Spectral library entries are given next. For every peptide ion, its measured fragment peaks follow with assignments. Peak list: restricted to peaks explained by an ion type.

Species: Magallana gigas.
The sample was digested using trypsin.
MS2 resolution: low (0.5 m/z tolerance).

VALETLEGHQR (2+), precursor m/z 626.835
303.24 (0.126) "y2"
440.30 (0.152) "y3"
480.32 (0.113) "y4-NH3"
485.43 (0.161) "y8^2"
496.29 (0.100) "b5-H2O"
497.26 (0.741) "y4"
498.26 (0.164) "y4+i"
541.84 (0.951) "y9^2"
577.49 (0.351) "y10^2"
609.32 (0.648) "b6-H2O or y5-NH3"
617.63 (1.000) "precursor-H2O^2"
738.31 (0.166) "b7-H2O"
739.40 (0.457) "y6"
740.40 (0.125) "y6+i"
840.44 (0.619) "y7"
841.44 (0.210) "y7+i"
950.50 (0.156) "b9"
969.44 (0.263) "y8"
1078.50 (0.098) "b10"
Confidence in the match: 99%

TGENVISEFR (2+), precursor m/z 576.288
322.27 (0.121) "y2"
451.28 (0.195) "y3"
484.25 (0.242) "b5-NH3"
501.24 (0.331) "b5"
538.21 (0.586) "y4"
539.26 (0.098) "y4+i"
567.43 (1.000) "precursor-H2O^2"
597.30 (0.100) "b6-NH3"
614.34 (0.165) "b6"
651.39 (0.862) "y5"
652.38 (0.225) "y5+i"
750.44 (0.107) "y6"
864.45 (0.131) "y7"
Confidence in the match: 99%

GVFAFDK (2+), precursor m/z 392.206
129.11 (0.111) "a2 or y1-H2O"
157.08 (0.147) "b2"
304.23 (0.058) "b3"
314.28 (0.155) "y5^2"
375.26 (0.056) "b4"
376.36 (0.012) "b4+i"
409.29 (0.076) "y3"
480.44 (0.209) "y4"
522.23 (0.030) "b5"
627.31 (1.000) "y5"
628.30 (0.086) "y5+i"
Confidence in the match: 99%